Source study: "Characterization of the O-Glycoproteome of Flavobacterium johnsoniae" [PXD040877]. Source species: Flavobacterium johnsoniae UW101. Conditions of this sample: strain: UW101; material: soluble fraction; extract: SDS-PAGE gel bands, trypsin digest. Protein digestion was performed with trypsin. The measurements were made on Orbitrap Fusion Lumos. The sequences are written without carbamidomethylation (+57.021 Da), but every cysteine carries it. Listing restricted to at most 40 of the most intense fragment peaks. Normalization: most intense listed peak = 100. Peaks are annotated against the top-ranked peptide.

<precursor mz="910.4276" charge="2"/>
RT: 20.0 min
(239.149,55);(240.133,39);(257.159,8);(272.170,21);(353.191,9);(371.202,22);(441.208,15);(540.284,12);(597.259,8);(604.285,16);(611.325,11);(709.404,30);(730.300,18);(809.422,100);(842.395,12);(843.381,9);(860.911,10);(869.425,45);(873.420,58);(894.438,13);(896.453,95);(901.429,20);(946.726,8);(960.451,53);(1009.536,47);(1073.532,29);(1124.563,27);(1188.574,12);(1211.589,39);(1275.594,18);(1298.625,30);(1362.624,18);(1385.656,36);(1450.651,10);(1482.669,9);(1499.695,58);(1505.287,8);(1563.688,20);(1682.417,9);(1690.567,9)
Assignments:
y2 +PR 272.170
y5 +GQM[Oxidation] 604.285
y8 +PTA 873.420
y9 +S 960.451
y10 +I 1073.532
y11 +D 1188.574
y12 +S 1275.594
y13 +S 1362.624
y15 +NS 1563.688
b2 +QK 257.159
b3 +N 371.202
y5-CH4SO 540.284
y6-CH4SO 611.325
y8-CH4SO 809.422
y9-CH4SO 896.453
y10-CH4SO 1009.536
y11-CH4SO 1124.563
y12-CH4SO 1211.589
y13-CH4SO 1298.625
y14-CH4SO 1385.656
y15-CH4SO 1499.695
b2-H2O 239.149
b2-NH3 240.133
b3-H2O 353.191
b4-NH3 441.208
b7-NH3 730.300
b8-H2O 842.395
b8-NH3 843.381
p-H2O 2+ 901.429
ID: QKNSSSDISPTAGQM[Oxidation]PR
Reliability: firm
Monoisotopic mass: 1818.8530 Da
Mass error: -6.8 ppm
Matched intensity: 85%
Backbone bonds with an ion: 10 of 16
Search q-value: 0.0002
From protein: 3-methyl-2-oxobutanoate dehydrogenase (2-methylpropanoyl-transferring) (Fjoh_4512, A5FBA2)
Location: 134-150
Protein's organism: Flavobacterium johnsoniae
Measured neutral mass: 1818.841 Da